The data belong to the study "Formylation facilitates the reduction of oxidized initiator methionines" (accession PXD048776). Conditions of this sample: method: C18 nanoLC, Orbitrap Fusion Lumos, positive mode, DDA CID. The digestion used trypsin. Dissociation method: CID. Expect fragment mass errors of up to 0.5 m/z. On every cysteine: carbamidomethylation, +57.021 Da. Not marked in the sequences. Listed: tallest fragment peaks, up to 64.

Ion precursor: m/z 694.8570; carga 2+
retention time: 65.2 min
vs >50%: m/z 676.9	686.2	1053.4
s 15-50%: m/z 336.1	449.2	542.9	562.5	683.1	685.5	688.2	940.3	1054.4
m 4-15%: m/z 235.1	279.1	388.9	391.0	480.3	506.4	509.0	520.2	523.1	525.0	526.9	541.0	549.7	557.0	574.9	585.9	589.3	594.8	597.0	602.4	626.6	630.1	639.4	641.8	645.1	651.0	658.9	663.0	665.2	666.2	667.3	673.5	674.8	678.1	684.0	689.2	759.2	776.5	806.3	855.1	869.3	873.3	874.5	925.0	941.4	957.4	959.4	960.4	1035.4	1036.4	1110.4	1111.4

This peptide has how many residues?
Peptide length = 14 residues.

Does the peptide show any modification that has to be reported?
No, there is none to report.

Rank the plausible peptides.
  TIATENAPAAIGPY (0.99)

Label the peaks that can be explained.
{"279.1": "y2", "336.1": "y3", "449.2": "y4", "520.2": "y5", "688.2": "y7", "759.2": "y8", "873.3": "y9", "630.1": "b6", "869.3": "b9", "940.3": "b10", "1053.4": "b11", "1110.4": "b12", "1035.4": "b11-H2O", "1036.4": "b11-NH3", "689.2": "y7 iso1", "941.4": "b10 iso1", "1054.4": "b11 iso1", "1111.4": "b12 iso1"}

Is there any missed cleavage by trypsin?
No, none.